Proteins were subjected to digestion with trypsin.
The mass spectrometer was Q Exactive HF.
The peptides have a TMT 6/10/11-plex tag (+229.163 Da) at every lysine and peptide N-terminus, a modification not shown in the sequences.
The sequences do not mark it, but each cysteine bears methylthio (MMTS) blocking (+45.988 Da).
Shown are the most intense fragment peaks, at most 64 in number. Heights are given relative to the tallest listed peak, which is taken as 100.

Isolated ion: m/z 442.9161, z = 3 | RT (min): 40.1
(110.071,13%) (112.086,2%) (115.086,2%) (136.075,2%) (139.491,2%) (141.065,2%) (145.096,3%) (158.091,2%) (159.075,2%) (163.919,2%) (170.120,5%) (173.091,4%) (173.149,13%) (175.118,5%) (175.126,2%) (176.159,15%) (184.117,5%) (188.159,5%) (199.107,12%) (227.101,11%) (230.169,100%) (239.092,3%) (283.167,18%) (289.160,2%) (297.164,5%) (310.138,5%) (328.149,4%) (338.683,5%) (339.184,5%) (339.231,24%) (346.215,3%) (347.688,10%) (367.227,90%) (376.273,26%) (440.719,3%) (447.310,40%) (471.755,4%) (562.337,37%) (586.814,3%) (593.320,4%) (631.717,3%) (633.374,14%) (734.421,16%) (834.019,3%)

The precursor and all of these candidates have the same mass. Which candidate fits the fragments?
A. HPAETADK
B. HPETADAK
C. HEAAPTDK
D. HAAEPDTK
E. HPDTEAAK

(B)
Ion types: b and y; matched: 4 for A, 11 for B, 3 for C, 3 for D and 5 for E.

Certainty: almost certain, 99%
Peak identities: 110.071 [H immonium] | 145.096 [int TA-CO] | 173.091 [int TA] | 184.117 [b1^2+] | 199.107 [int PE-CO] | 227.101 [int PE] | 230.169 [cleaved tag] | 297.164 [b3^2+] | 310.138 [int PET-H2O] | 328.149 [int PET] | 338.683 [b4-H2O^2+] | 339.231 [a1] | 347.688 [b4^2+] | 367.227 [b1] | 376.273 [y1] | 440.719 [b6^2+] | 447.310 [y2] | 471.755 [y7-H2O^2+] | 562.337 [y3] | 593.320 [b3] | 633.374 [y4] | 734.421 [y5]